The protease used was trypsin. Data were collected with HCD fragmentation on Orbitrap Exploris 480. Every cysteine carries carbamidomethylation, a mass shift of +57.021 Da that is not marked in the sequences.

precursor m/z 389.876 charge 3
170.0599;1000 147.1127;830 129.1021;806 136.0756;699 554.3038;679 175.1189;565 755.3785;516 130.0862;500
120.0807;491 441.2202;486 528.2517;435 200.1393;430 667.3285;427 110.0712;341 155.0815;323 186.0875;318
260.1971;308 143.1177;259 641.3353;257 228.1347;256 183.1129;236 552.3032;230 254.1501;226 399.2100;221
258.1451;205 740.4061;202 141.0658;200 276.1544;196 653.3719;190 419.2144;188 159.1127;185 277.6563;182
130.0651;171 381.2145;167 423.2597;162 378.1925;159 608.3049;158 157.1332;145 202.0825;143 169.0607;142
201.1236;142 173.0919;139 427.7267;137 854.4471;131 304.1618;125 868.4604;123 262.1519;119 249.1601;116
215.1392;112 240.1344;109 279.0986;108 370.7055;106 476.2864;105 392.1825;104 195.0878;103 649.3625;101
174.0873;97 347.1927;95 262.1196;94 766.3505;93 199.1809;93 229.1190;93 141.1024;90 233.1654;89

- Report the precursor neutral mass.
  Subtract 1.00728 from the m/z and multiply the result by 3: 1166.606 Da.

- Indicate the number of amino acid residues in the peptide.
  10 residues.

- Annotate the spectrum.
  175.1189 = y1; 304.1618 = y2; 441.2202 = y3; 554.3038 = y4; 277.6563 = y4^2+; 653.3719 = y5; 740.4061 = y6; 370.7055 = y6^2+; 854.4471 = y7; 427.7267 = y7^2+; 419.2144 = y7-NH3^2+; 173.0919 = a2; 110.0712 = imm(H)

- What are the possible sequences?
  1. EAINSVLHER, 99%

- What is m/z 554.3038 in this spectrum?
  The signal at m/z 554.3038 is annotated y4: the last 4 residues (LHER), charge 1+.